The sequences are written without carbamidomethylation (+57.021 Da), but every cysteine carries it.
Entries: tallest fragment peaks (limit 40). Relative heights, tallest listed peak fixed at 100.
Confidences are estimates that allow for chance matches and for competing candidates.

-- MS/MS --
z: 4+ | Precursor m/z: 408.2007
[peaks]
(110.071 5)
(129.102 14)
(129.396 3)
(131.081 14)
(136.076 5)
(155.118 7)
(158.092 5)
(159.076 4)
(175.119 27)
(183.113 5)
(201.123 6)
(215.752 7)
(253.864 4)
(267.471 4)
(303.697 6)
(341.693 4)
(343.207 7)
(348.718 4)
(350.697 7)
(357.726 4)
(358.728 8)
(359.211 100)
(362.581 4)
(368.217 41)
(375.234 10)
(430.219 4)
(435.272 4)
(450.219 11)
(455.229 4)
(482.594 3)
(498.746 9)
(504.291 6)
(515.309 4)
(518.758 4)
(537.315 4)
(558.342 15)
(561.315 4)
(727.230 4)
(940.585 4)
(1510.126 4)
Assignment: not identified
Observed mass: 1628.774 Da

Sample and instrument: The sample was prepared from Homo sapiens. Data were collected on Q Exactive HF.